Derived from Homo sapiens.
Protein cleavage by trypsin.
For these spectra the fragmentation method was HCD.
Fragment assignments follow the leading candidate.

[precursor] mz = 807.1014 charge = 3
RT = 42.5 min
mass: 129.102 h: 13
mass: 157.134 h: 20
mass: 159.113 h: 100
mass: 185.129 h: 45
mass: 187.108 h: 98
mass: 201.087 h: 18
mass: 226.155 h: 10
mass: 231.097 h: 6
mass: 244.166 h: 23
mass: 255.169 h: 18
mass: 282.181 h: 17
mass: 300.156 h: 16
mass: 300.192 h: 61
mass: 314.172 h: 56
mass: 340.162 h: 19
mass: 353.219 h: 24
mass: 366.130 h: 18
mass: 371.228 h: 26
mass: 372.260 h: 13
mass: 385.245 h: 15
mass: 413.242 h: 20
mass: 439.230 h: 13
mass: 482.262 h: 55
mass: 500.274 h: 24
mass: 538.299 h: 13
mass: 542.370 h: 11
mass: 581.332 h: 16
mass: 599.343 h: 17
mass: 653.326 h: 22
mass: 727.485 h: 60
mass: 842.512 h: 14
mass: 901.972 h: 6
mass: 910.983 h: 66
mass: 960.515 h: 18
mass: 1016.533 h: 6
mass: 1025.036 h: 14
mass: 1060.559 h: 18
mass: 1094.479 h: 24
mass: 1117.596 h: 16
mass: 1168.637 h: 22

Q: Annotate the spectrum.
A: y2 +PK 244.166; y3 +K 372.260; y5 +GI 542.370; y7 +GK 727.485; y8 +N(deam) 842.512; y10 +YY 1168.637; y16^2 910.983; y17^2 +V 960.515; y18^2 +E 1025.036; y19^2 +A 1060.559; b2 +SV 187.108; b3 +L 300.192; b4 +A 371.228; b5 +E 500.274; b6 +V 599.343; y1-H2O 129.102; y2-H2O 226.155; y8-NH3^2 413.242; y16-H2O^2 901.972; y18-NH3^2 1016.533; b3-H2O 282.181; b4-H2O 353.219; b5-H2O 482.262; b6-H2O 581.332; a2 159.113; internal LA-CO 157.134; internal LA 185.129; internal AE 201.087; internal AEV 300.156; internal LAE 314.172; internal PNQ 340.162; internal VPNQ 439.230; internal PNQVV 538.299; internal PNQVVD 653.326

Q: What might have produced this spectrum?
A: SVLAEVPNQVVDYYN(deam)GKGIKPK
Confidence: 99%